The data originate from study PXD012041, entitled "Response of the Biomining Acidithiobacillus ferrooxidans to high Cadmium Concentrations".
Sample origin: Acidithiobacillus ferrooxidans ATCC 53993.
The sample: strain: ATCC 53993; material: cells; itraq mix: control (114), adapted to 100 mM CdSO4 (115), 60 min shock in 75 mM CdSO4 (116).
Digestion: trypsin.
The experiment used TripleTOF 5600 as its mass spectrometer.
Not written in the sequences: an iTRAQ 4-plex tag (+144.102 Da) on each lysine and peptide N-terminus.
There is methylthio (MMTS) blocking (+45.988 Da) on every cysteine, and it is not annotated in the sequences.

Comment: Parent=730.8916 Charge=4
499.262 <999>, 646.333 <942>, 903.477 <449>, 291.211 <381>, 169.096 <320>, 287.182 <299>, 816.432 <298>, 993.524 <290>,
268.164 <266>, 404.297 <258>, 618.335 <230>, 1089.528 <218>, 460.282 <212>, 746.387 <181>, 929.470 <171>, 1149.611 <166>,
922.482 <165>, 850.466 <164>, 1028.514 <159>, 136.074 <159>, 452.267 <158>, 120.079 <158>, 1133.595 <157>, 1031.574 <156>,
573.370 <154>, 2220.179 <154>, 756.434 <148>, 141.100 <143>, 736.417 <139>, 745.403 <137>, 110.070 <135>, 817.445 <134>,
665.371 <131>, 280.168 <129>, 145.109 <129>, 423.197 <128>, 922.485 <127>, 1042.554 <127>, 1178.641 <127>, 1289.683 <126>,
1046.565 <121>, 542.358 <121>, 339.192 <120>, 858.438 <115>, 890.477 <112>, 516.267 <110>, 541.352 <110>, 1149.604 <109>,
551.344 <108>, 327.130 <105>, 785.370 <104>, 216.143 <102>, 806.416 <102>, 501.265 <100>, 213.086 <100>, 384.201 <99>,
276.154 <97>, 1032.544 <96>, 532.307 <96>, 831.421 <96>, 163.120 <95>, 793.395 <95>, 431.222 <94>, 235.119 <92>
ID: GHLVNAGEAVGVIAAQSIGEPGTQLTMR
Probability: 90%
Could also be: none in contention
PTMs: only the fixed ones
Calculated mass: 2919.5358 Da
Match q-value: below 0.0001
Observed mass: 2919.537 Da
Residues whose order the peaks leave open: G1-H2, N5-A6, G7-E8, V10-G11, V12-I18, G19-E20, G22-R28
What each peak is:
499.262 <999> ?, 646.333 <942> ?, 903.477 <449> y8, 291.211 <381> ?, 169.096 <320> ?, 287.182 <299> ?, 816.432 <298> ?, 993.524 <290> b9,
268.164 <266> ?, 404.297 <258> ?, 618.335 <230> ?, 1089.528 <218> y10, 460.282 <212> ?, 746.387 <181> ?, 929.470 <171> ?, 1149.611 <166> b11,
922.482 <165> ?, 850.466 <164> ?, 1028.514 <159> ?, 136.074 <159> ?, 452.267 <158> b3, 120.079 <158> ?, 1133.595 <157> ?, 1031.574 <156> ?,
573.370 <154> ?, 2220.179 <154> ?, 756.434 <148> ?, 141.100 <143> ?, 736.417 <139> b6, 745.403 <137> ?, 110.070 <135> imm H, 817.445 <134> ?,
665.371 <131> ?, 280.168 <129> ?, 145.109 <129> whole tag, 423.197 <128> ?, 922.485 <127> b8, 1042.554 <127> ?, 1178.641 <127> ?, 1289.683 <126> ?,
1046.565 <121> ?, 542.358 <121> ?, 339.192 <120> b2, 858.438 <115> ?, 890.477 <112> ?, 516.267 <110> ?, 541.352 <110> ?, 1149.604 <109> ?,
551.344 <108> b4, 327.130 <105> ?, 785.370 <104> ?, 216.143 <102> ?, 806.416 <102> y7, 501.265 <100> ?, 213.086 <100> ?, 384.201 <99> ?,
276.154 <97> ?, 1032.544 <96> ?, 532.307 <96> ?, 831.421 <96> ?, 163.120 <95> ?, 793.395 <95> ?, 431.222 <94> ?, 235.119 <92> ?